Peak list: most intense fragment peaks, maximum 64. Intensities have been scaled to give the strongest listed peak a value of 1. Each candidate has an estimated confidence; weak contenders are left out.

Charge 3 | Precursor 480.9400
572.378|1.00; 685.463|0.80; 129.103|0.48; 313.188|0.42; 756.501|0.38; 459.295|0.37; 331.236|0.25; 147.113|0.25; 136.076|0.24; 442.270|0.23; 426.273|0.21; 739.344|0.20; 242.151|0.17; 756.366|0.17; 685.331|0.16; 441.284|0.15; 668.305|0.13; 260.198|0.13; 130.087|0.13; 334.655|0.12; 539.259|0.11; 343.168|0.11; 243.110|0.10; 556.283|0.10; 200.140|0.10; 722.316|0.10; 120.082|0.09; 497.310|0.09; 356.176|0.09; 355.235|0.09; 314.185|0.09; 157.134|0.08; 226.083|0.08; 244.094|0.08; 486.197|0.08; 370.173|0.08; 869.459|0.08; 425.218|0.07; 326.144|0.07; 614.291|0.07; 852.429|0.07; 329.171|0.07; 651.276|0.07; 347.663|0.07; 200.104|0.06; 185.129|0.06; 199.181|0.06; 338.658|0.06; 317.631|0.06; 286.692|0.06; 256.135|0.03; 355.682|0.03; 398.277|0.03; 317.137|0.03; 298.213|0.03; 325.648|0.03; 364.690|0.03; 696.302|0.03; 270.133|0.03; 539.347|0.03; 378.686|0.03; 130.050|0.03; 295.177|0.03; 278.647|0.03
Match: (carb)-RNQNEALLQAIK
Match confidence: 90%
Modifications: carbamylation on the N-terminus; Chemical formula: C60H105N21O20; Explained intensity: 65%; Species: Homo sapiens; Neutral mass: 1439.798 Da; Stretches of unproven order: R1-E5
Interpreted peaks: y1-H2O at 129.103 | y1-NH3 at 130.087 | y1 at 147.113 | int. AL-CO at 157.134 | int. AL at 185.129 | int. QA at 200.104 | int. NE-H2O at 226.083 | int. LQ at 242.151 | int. NQ at 243.110 | int. NE at 244.094 | y2 at 260.198 | y5++ at 286.692 | int. ALL at 298.213 | int. LQA at 313.188 | y3 at 331.236 | int. LLQ at 355.235 | int. ALLQ at 426.273 | y4-H2O at 441.284 | y4-NH3 at 442.270 | y4 at 459.295 | int. NQNE at 486.197 | y5 at 572.378 | y6 at 685.463 | y7 at 756.501

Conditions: The origin of the sample is Homo sapiens. Fragmentation was carried out by HCD.